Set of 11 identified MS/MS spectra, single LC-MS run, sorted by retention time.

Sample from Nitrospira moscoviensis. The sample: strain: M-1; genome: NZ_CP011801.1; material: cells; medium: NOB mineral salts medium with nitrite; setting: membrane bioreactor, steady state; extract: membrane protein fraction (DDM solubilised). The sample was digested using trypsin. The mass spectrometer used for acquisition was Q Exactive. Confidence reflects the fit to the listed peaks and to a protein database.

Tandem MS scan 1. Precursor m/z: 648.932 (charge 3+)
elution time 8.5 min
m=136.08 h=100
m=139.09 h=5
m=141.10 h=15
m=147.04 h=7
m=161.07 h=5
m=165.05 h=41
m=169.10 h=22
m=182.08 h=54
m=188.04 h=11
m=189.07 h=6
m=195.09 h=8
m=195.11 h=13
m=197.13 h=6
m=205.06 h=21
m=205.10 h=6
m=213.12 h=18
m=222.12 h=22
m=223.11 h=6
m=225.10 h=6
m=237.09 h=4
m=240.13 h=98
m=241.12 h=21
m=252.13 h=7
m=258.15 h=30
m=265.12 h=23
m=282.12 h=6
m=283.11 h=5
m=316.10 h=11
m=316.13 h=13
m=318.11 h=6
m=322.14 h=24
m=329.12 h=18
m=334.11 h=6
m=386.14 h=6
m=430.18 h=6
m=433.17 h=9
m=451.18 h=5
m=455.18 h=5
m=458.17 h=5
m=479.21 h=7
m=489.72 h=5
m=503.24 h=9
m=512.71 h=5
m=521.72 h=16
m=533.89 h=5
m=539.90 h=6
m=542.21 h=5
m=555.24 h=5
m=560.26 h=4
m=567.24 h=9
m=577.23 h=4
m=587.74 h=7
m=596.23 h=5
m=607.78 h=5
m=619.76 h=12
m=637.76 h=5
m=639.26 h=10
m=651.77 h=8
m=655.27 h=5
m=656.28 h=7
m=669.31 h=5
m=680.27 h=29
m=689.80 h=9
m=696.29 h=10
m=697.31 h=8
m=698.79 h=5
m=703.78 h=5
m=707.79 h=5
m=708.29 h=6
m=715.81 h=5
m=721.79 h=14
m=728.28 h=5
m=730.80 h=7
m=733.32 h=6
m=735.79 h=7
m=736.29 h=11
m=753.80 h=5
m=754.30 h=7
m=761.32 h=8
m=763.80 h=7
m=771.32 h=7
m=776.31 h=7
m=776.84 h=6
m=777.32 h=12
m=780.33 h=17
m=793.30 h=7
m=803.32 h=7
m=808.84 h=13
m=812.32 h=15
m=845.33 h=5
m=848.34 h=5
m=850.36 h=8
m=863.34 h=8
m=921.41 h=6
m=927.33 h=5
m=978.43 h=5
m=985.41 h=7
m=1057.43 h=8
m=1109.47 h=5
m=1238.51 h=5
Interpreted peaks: 136.08 = immonium Y, 169.10 = b3-H2O²⁺, 182.08 = y1, 240.13 = b2-H2O, 241.12 = b2-NH3, 258.15 = b2, 265.12 = y2-CH4SO, 282.12 = internal-GHS, 316.10 = internal-EGM[Oxidation]-H2O, 316.13 = internal-PAM[Oxidation], 318.11 = internal-GME, 322.14 = y3-CH4SO, 329.12 = y2, 334.11 = internal-EGM[Oxidation], 386.14 = y3, 430.18 = internal-PAM[Oxidation]GG, 451.18 = y4-CH4SO, 455.18 = internal-HGME, 567.24 = internal-PAM[Oxidation]GGH, 669.31 = b7-H2O, 715.81 = b14²⁺, 771.32 = b15-H2O²⁺, 776.31 = y7-CH4SO, 780.33 = b15²⁺, 808.84 = b16²⁺, 863.34 = y8-CH4SO, 927.33 = y8
Sequence: KEPAM[Oxidation]GGHGHSHGMEGM[Oxidation]Y
Estimated confidence: 85%
Runners-up: KEPAMGGHGHSHGM[Oxidation]EGM[Oxidation]Y (5%)
These differ only in where the modification sits.

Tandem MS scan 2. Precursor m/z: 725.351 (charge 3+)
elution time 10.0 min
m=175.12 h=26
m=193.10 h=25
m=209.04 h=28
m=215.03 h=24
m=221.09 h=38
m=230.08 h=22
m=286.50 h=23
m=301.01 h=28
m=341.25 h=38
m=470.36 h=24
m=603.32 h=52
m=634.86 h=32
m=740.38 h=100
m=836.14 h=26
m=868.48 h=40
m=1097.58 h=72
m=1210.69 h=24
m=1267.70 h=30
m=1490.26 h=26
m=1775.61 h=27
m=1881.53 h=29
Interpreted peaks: 175.12 = y1, 193.10 = a2, 221.09 = b2, 230.08 = internal-ND, 603.32 = y5, 740.38 = y6, 868.48 = y7, 1097.58 = y10, 1267.70 = y12
Sequence: YGSNDNAGQGLGTAKHSNQVR
Estimated confidence: 90%

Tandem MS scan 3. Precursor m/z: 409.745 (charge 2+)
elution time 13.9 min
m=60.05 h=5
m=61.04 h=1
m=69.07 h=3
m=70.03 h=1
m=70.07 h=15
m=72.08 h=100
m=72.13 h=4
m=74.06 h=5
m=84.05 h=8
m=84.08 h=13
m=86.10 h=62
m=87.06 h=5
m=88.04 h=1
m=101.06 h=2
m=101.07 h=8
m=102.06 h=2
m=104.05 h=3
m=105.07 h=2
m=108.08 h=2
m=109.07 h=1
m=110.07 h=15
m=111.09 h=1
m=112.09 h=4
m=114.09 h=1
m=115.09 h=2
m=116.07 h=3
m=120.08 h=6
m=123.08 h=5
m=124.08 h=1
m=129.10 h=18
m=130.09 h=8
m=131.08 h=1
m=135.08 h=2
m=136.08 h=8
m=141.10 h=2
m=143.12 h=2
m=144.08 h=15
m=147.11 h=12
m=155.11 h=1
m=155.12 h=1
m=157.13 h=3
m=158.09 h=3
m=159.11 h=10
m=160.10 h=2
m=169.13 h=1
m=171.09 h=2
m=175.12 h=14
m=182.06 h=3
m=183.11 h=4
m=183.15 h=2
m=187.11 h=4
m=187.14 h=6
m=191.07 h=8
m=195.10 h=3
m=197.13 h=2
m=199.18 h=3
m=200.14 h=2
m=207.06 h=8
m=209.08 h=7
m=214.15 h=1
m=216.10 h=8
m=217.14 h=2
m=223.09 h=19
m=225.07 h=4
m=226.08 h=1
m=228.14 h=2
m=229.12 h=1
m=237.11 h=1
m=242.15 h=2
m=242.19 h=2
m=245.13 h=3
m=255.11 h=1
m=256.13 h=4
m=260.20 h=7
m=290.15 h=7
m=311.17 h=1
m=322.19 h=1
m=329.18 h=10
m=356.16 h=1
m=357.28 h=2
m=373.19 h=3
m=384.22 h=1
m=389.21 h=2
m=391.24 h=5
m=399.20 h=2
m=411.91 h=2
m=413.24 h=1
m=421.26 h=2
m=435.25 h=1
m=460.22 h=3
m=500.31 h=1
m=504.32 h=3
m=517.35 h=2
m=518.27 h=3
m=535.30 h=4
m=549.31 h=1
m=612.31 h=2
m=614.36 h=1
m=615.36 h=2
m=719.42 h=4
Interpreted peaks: 60.05 = immonium S, 72.08 = immonium V, 84.05 = immonium Q-NH3, 84.08 = immonium K-NH3, 86.10 = immonium L/I, 101.07 = immonium Q, 104.05 = immonium M, 129.10 = y1-H2O, 130.09 = y1-NH3, 147.11 = y1, 159.11 = a2, 187.11 = b2, 242.19 = y2-H2O, 260.20 = y2, 311.17 = internal-SQL-H2O, 329.18 = internal-SQL, 373.19 = internal-QLM, 391.24 = y3, 460.22 = internal-SQLM, 504.32 = y4, 615.36 = y5-NH3, 719.42 = y6
Sequence: VSQLMLK
Estimated confidence: 99%

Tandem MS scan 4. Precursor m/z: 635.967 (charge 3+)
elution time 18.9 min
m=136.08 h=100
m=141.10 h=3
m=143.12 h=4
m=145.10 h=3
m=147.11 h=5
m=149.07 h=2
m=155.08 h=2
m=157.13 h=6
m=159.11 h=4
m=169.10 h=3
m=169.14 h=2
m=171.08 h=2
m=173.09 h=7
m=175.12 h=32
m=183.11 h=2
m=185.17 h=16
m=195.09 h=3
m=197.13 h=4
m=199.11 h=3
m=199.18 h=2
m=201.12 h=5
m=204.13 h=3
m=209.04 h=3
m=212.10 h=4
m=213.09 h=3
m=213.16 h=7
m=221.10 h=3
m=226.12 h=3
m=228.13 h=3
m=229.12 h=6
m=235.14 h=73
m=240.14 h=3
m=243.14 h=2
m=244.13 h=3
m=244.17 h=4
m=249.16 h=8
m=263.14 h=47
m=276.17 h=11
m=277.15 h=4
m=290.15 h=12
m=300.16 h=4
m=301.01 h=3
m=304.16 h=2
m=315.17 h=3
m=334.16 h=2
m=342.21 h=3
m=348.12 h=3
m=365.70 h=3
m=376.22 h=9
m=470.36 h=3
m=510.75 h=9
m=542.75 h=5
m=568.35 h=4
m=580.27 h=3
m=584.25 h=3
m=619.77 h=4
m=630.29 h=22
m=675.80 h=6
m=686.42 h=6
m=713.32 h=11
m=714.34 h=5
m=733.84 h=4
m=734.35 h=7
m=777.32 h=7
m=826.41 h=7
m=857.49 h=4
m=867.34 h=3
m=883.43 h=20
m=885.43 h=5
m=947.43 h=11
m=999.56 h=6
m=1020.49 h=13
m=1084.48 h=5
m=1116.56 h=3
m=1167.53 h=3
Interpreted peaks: 136.08 = immonium Y, 175.12 = y1, 185.17 = internal-LV-CO, 195.09 = internal-HG, 201.12 = internal-VE-CO, 212.10 = internal-PN, 213.16 = internal-LV, 229.12 = internal-VE, 235.14 = a2, 249.16 = internal-YL-CO, 263.14 = b2, 277.15 = internal-YL, 290.15 = y2, 300.16 = internal-VEA, 342.21 = internal-LVE, 348.12 = internal-EAM[Oxidation], 376.22 = b3, 510.75 = y9-CH4SO²⁺, 542.75 = y9²⁺, 630.29 = y5, 713.32 = y6-CH4SO, 777.32 = y6, 826.41 = y7-CH4SO, 883.43 = y8-CH4SO, 947.43 = y8, 1020.49 = y9-CH4SO, 1084.48 = y9
Sequence: VYLVEAM[Oxidation]HGIM[Oxidation]PNEDR
Estimated confidence: 99%

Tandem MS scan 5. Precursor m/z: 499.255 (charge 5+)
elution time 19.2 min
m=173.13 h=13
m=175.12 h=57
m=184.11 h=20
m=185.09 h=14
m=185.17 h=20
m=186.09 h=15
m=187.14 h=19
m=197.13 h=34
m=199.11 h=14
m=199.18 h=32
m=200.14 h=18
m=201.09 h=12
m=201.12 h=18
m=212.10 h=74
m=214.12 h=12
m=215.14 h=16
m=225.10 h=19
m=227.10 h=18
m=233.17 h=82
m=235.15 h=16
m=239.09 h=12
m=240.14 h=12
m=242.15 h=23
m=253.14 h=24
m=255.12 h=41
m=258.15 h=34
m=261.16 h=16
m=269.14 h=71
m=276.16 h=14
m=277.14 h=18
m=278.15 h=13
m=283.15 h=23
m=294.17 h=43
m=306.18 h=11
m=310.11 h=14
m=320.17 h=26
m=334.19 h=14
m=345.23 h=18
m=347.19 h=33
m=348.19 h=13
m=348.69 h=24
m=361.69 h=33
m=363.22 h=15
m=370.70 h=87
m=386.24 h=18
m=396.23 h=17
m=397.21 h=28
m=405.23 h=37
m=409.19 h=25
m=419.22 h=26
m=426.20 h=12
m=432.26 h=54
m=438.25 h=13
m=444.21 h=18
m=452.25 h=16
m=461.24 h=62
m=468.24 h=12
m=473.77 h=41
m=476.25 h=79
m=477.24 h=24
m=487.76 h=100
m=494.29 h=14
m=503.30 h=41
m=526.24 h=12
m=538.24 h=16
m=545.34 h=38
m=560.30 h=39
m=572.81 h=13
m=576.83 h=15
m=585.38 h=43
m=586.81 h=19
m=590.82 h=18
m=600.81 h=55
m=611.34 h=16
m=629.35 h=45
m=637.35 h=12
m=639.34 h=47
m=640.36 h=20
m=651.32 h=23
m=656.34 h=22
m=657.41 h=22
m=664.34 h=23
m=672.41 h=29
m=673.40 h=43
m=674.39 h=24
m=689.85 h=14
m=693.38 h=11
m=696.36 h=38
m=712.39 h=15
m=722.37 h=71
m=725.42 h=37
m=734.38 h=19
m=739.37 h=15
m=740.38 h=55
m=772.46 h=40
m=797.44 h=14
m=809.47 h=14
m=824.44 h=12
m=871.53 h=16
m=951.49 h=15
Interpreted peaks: 258.15 = y2-H2O, 276.16 = y2, 277.14 = b2-NH3, 294.17 = b2, 310.11 = internal-GDH, 320.17 = b5²⁺, 347.19 = y3, 361.69 = b6-H2O²⁺, 370.70 = b6²⁺, 419.22 = b7²⁺, 426.20 = internal-PNVD, 444.21 = y4-NH3, 461.24 = y4, 476.25 = b8²⁺, 560.30 = y5, 590.82 = y11²⁺, 611.34 = a5, 639.34 = b5, 664.34 = y12²⁺, 673.40 = y6, 712.39 = a6, 722.37 = b6-H2O, 740.38 = b6, 772.46 = y7, 871.53 = y8, 951.49 = b8
Sequence: HRPTFTPNVDM[Oxidation]GDHVVIVNAEK
Estimated confidence: 99%

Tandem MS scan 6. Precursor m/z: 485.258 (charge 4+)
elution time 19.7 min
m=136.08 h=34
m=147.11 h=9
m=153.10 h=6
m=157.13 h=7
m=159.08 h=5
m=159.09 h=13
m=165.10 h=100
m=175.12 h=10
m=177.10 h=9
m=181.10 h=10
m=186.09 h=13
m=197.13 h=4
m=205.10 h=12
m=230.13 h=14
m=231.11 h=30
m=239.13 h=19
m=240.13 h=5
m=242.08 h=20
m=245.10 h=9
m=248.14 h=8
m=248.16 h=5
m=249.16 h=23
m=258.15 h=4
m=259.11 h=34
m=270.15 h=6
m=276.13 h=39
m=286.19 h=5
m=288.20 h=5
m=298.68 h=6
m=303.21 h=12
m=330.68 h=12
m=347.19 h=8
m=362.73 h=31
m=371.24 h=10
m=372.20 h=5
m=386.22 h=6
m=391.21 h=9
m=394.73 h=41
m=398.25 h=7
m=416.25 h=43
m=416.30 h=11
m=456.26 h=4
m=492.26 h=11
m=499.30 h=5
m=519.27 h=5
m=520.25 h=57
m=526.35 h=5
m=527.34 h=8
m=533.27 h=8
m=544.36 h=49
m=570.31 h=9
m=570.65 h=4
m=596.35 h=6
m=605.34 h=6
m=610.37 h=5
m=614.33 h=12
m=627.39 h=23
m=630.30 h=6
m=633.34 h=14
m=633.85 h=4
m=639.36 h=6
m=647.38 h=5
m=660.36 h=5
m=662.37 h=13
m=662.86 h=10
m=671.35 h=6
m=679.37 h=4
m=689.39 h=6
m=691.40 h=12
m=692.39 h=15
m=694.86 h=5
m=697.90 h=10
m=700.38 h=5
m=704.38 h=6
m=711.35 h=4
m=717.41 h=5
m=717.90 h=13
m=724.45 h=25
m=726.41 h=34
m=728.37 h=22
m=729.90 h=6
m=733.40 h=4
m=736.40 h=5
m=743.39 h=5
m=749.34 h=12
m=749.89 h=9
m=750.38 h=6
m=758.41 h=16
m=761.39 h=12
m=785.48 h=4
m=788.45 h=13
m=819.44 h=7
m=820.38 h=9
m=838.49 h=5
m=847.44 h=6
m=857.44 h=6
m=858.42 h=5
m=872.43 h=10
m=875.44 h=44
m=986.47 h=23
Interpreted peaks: 147.11 = y1, 248.14 = a2, 259.11 = b2-NH3, 276.13 = b2, 286.19 = y2-NH3, 303.21 = y2, 362.73 = y6-CH4SO²⁺, 372.20 = internal-GTGR, 386.22 = y6-NH3²⁺, 394.73 = y6²⁺, 416.30 = y3, 456.26 = internal-GRLE, 526.35 = y4-H2O, 527.34 = y4-NH3, 544.36 = y4, 627.39 = y5-CH4SO, 647.38 = y11-CH4SO²⁺, 679.37 = y11²⁺, 691.40 = y5, 697.90 = y12-CH4SO²⁺, 724.45 = y6-CH4SO, 726.41 = y13-CH4SO²⁺, 729.90 = y12²⁺, 749.89 = y13-NH3²⁺, 758.41 = y13²⁺, 788.45 = y6, 838.49 = y7-CH4SO
Sequence: FQFGTGRLENPM[Oxidation]QIRK
Estimated confidence: 99%

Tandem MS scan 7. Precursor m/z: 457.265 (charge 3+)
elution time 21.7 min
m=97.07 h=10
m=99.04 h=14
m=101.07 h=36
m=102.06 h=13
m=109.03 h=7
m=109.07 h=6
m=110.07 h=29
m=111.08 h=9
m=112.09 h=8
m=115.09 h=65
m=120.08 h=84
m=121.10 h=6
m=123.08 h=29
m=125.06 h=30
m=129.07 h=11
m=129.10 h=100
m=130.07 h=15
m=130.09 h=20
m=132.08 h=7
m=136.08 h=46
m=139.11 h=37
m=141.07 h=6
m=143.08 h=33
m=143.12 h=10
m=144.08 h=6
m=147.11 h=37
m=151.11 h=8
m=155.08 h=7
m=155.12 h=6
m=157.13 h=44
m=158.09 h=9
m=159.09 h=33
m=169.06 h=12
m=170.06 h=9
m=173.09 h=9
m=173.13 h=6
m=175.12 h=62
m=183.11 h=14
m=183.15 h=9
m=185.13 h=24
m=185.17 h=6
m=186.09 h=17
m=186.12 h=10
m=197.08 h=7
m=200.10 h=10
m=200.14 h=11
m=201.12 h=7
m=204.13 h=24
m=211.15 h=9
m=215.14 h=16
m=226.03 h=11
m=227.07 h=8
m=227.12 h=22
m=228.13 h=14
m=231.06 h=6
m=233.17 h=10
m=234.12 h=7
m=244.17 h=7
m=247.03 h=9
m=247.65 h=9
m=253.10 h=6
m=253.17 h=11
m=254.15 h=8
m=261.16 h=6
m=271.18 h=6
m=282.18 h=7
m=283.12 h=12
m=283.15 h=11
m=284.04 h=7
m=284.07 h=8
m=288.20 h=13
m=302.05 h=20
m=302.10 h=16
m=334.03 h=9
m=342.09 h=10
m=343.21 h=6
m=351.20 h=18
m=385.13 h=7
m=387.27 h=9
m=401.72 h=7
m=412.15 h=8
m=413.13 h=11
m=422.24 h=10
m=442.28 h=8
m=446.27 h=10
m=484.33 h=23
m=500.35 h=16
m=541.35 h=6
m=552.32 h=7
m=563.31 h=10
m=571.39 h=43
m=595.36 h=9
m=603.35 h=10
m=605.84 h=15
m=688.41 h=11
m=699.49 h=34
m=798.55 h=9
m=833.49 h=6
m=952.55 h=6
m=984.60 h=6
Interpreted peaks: 101.07 = immonium Q, 112.09 = immonium R-NH3, 115.09 = a2, 143.08 = b2, 158.09 = y1-NH3, 175.12 = y1, 271.18 = y2-NH3, 288.20 = y2, 387.27 = y3, 500.35 = y4, 571.39 = y5, 605.84 = y11-NH3²⁺, 699.49 = y6, 798.55 = y7
Sequence: AAQDDAVKALVLR
Estimated confidence: 99%

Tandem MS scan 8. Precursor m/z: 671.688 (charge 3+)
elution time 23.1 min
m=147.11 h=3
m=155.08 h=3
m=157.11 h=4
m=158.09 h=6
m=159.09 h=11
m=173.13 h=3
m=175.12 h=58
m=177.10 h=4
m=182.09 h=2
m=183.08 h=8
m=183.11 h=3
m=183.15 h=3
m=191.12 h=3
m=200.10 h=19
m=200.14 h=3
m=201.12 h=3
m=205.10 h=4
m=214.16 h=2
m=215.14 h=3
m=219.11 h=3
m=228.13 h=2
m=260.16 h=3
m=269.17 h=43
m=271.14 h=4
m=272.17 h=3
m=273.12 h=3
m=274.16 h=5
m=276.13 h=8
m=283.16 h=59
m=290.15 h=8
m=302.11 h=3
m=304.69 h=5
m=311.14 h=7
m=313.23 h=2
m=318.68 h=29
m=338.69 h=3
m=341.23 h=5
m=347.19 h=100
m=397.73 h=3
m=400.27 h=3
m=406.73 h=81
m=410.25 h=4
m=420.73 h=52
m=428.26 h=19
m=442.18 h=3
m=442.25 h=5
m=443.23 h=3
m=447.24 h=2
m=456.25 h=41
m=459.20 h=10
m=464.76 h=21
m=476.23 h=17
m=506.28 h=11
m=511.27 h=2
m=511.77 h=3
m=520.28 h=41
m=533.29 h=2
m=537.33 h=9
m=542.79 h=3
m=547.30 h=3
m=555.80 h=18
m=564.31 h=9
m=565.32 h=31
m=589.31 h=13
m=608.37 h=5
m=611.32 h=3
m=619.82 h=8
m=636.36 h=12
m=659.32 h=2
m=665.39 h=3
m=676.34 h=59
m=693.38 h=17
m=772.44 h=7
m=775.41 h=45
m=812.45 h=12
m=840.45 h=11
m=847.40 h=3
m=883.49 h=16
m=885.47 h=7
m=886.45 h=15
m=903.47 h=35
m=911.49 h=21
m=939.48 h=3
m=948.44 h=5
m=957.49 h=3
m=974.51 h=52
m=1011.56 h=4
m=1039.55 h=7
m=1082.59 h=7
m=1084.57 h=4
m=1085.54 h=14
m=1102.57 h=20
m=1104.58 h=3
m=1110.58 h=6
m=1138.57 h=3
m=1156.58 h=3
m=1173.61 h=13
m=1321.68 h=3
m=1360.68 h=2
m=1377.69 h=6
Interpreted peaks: 157.11 = y1-H2O, 158.09 = y1-NH3, 159.09 = immonium W, 173.13 = internal-SL-CO, 175.12 = y1, 177.10 = internal-GF-CO, 183.11 = internal-SL-H2O, 191.12 = internal-FA-CO, 200.10 = internal-AQ, 200.14 = internal-QV-CO, 201.12 = internal-SL, 205.10 = internal-GF, 219.11 = internal-FA, 228.13 = internal-QV, 271.14 = internal-AQA, 273.12 = y2-NH3, 274.16 = b5-H2O²⁺, 276.13 = internal-AGF, 283.16 = b5²⁺, 290.15 = y2, 302.11 = internal-WD, 313.23 = a3, 318.68 = b6²⁺, 341.23 = b3, 347.19 = b7²⁺, 400.27 = a4, 410.25 = b4-H2O, 420.73 = b8²⁺, 428.26 = b4, 443.23 = y7-H2O²⁺, 447.24 = b9-H2O²⁺, 456.25 = b9²⁺, 459.20 = y3-NH3, 476.23 = y3, 511.27 = b10-H2O²⁺, 520.28 = b10²⁺, 537.33 = a5, 542.79 = y9-H2O²⁺, 555.80 = b11²⁺, 565.32 = b5, 589.31 = y4, 608.37 = a6, 611.32 = b12-NH3²⁺, 619.82 = b12²⁺, 636.36 = b6, 659.32 = y5-NH3, 665.39 = a7, 676.34 = y5, 693.38 = b7, 775.41 = y6, 812.45 = a8, 840.45 = b8, 883.49 = a9, 885.47 = y7-H2O, 886.45 = y7-NH3, 903.47 = y7, 911.49 = b9, 957.49 = y8-NH3, 974.51 = y8, 1039.55 = b10, 1082.59 = a11, 1085.54 = y9-NH3, 1102.57 = y9, 1110.58 = b11, 1156.58 = y10-NH3, 1173.61 = y10, 1360.68 = y12-NH3, 1377.69 = y12
Sequence: RLASHAGFAQAQVSLWDR
Estimated confidence: 99%

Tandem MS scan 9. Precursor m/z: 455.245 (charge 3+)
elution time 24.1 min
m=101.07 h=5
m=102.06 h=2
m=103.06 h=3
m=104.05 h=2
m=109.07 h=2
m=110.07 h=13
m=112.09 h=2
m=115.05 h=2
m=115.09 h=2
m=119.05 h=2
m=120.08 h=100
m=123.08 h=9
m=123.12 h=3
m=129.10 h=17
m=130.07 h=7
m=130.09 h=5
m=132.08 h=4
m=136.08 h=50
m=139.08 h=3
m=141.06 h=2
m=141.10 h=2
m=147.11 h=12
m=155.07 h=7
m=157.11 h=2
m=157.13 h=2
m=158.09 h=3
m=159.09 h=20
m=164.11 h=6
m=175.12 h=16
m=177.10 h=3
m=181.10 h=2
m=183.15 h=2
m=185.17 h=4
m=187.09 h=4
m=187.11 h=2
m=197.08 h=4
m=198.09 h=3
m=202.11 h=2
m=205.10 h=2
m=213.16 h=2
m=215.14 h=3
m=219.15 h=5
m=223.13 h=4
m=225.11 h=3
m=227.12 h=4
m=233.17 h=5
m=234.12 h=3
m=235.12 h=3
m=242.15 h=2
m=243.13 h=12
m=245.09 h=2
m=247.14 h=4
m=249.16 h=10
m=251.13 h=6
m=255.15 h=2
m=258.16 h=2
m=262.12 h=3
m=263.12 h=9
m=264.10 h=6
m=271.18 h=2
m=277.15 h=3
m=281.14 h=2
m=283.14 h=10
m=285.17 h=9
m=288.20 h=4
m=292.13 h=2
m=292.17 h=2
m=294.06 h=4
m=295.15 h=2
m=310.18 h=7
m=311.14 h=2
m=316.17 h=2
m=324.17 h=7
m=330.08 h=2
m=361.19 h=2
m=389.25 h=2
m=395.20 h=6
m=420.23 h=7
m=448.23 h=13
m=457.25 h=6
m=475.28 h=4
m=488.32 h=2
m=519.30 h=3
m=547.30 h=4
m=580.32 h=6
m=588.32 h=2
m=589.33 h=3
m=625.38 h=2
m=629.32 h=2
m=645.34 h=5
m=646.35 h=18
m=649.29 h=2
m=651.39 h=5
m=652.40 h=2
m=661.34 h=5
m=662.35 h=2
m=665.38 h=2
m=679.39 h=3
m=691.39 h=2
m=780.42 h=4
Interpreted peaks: 101.07 = immonium Q, 112.09 = immonium R-NH3, 120.08 = immonium F, 129.10 = y1-H2O, 130.09 = y1-NH3, 136.08 = immonium Y, 147.11 = y1, 285.17 = b2, 292.17 = y2-H2O, 310.18 = y2, 361.19 = internal-VNF, 420.23 = a3, 448.23 = b3, 457.25 = y3, 547.30 = b4, 661.34 = b5
Sequence: RQYVNFVFYK
Estimated confidence: 99%

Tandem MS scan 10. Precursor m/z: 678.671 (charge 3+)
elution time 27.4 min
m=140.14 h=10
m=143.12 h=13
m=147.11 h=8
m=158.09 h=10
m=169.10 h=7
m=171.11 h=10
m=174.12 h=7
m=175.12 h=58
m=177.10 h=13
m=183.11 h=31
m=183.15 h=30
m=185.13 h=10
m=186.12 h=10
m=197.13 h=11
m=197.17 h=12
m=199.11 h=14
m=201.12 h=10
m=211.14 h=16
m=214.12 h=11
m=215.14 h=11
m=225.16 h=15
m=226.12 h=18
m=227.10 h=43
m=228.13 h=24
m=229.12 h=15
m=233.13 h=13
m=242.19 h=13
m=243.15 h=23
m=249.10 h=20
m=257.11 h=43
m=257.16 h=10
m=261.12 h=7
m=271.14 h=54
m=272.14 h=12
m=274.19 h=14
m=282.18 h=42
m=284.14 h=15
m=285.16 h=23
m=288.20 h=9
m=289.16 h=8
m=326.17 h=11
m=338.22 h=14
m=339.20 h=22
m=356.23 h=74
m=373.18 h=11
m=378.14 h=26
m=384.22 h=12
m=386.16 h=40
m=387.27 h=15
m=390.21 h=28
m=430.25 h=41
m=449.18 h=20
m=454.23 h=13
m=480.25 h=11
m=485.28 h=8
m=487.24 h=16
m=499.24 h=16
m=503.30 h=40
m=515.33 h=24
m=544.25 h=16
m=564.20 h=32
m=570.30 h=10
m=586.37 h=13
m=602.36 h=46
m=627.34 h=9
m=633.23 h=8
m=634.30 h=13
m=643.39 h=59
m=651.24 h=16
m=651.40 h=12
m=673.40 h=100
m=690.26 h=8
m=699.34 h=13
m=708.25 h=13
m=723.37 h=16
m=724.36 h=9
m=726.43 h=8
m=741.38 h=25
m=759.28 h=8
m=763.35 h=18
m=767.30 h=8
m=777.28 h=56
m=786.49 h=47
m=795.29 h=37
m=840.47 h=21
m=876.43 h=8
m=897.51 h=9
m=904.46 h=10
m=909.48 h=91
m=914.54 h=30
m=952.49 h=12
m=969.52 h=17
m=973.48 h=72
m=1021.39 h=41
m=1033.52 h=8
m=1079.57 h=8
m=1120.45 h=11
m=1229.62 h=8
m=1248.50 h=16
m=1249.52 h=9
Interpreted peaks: 158.09 = y1-NH3, 175.12 = y1, 243.15 = y4-H2O²⁺, 249.10 = b2, 272.14 = y2-NH3, 289.16 = y2, 326.17 = internal-PEV, 373.18 = y3-NH3, 378.14 = b3, 390.21 = y3, 449.18 = b4, 454.23 = internal-PEVQ, 503.30 = y4, 564.20 = b5, 602.36 = y5, 633.23 = b6-H2O, 651.24 = b6, 673.40 = y6, 690.26 = b7-H2O, 708.25 = b7, 767.30 = a8, 777.28 = b8-H2O, 786.49 = y7, 795.29 = b8, 897.51 = y8-NH3, 914.54 = y8, 1021.39 = b10, 1120.45 = b11
Sequence: [Gln->pyro-Glu]-QHEADSGSPEVQIAVLTNR
Estimated confidence: 99%

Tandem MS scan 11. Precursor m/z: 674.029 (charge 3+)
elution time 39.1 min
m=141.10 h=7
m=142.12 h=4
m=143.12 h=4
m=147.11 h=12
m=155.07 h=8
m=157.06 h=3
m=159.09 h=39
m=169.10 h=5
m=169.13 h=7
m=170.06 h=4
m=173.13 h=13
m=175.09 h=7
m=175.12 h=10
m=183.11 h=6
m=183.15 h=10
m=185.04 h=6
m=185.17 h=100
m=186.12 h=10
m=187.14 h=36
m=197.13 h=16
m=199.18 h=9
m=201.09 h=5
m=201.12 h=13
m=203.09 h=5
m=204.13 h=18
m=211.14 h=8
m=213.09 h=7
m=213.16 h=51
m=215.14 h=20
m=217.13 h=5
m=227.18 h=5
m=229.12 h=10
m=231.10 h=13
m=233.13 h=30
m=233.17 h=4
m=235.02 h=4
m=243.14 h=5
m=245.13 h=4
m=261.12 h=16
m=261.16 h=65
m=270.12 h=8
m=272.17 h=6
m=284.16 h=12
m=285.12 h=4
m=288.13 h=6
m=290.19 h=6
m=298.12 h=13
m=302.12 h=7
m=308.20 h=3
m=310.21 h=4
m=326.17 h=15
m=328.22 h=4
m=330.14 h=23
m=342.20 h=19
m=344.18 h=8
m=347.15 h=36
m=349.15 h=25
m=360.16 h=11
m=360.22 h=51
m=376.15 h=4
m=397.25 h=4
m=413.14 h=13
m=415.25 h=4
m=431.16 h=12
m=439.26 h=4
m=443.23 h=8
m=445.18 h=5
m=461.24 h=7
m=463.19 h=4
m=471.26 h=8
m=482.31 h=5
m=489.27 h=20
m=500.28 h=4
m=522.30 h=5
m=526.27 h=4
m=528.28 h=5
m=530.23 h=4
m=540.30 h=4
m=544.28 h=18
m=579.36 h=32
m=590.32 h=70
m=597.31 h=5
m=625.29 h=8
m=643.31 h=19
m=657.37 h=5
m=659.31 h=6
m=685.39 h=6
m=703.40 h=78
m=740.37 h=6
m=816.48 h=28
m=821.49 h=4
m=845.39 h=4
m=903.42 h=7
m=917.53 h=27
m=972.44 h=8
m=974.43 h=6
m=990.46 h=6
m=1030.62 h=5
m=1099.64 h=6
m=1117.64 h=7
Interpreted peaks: 147.11 = y1, 159.09 = immonium W, 173.13 = internal-SL-CO, 183.11 = internal-SL-H2O, 185.17 = a2, 186.12 = y2-H2O, 187.14 = internal-LT-CO, 197.13 = internal-LT-H2O, 199.18 = internal-IL-CO, 201.12 = internal-SL, 204.13 = y2, 213.09 = internal-DP, 213.16 = b2, 215.14 = internal-LT, 227.18 = internal-IL, 229.12 = internal-VE, 231.10 = internal-TE, 233.13 = internal-PY-CO, 261.12 = internal-PY, 261.16 = y3, 310.21 = internal-LTI-H2O, 326.17 = internal-LTE-H2O, 328.22 = internal-LTI, 342.20 = b3, 344.18 = internal-LTE, 360.22 = y4, 376.15 = internal-DPY, 413.14 = internal-EWD-H2O, 431.16 = internal-EWD, 461.24 = internal-PYSL, 463.19 = internal-DPYS, 471.26 = y5-H2O, 489.27 = y5, 528.28 = b4, 530.23 = internal-VEWD, 590.32 = y6, 625.29 = b5-H2O, 643.31 = b5, 685.39 = y7-H2O, 703.40 = y7, 740.37 = b6, 816.48 = y8, 903.42 = b7, 917.53 = y9, 990.46 = b8, 1030.62 = y10, 1099.64 = y11-H2O, 1117.64 = y11
Sequence: LVEWDPYSLTILTEVGGK
Estimated confidence: 99%